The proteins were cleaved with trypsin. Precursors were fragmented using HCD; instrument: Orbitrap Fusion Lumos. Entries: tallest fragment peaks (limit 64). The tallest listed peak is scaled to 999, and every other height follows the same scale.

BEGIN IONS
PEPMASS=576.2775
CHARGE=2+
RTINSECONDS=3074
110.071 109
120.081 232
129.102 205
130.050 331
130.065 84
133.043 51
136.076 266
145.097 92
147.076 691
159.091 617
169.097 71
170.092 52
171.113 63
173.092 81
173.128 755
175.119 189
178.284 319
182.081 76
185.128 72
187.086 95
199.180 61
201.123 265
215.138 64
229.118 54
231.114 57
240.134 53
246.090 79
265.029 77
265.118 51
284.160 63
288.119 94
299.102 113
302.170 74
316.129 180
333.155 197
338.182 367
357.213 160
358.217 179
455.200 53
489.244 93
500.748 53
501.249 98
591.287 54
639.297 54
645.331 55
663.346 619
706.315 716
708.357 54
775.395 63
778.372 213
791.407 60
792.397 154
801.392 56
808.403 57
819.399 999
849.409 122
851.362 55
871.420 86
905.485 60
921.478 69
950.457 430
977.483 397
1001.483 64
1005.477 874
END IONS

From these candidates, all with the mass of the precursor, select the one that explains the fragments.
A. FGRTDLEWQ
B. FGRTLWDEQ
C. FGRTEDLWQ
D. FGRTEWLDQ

Pick C, FGRTEDLWQ. The matched b and y ions number 4 for A, 2 for B, 6 for C and 3 for D.

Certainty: 99%
Fragment matches: y1 147.08, y2 333.16, b5 591.29, b6 706.32, b7 819.40, b8 1005.48, y1-17 130.05, y2-17 316.13, b2-18 187.09, b7-18 801.39, a7 791.41, a8 977.48, int DL-28 201.12, int DL 229.12, imm F 120.08, imm W 159.09